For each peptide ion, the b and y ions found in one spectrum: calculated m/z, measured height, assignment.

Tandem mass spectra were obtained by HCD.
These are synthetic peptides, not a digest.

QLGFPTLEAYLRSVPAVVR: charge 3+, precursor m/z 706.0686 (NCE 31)
175.119|4 [y1],242.150|8 [b2],299.171|5 [b3],446.240|2 [b4],
541.346|4 [y5],615.870|6 [y11++],680.391|5 [y12++],727.446|2 [y7],
736.933|7 [y13++],787.457|8 [y14++],835.983|100 [y15++],909.517|5 [y16++],
938.028|43 [y17++],994.570|4 [y18++]

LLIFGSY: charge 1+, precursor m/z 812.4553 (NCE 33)
182.081|13 [y1],227.175|100 [b2],269.113|33 [y2],326.135|11 [y3],
340.259|34 [b3],473.203|20 [y4],487.328|3 [b4],544.349|2 [b5],
586.287|5 [y5]

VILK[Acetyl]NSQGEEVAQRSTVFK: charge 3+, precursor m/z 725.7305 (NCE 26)
147.113|3 [y1],213.160|23 [b2],294.181|4 [y2],326.244|4 [b3],
468.767|1 [y8++],496.349|4 [b4],518.301|1 [y9++],610.392|1 [b5],
675.854|7 [y12++],739.884|7 [y13++],783.400|20 [y14++],840.421|71 [y15++],
925.474|55 [y16++],936.526|2 [y8],982.016|100 [y17++],1035.595|1 [y9],
1038.558|5 [y18++],1164.637|1 [y10],1350.701|1 [y12]

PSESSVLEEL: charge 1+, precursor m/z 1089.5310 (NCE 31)
185.092|23 [b2],314.135|75 [b3],401.167|100 [b4],488.199|47 [b5],
587.267|66 [b6],700.351|42 [b7],829.394|27 [b8],958.436|29 [b9]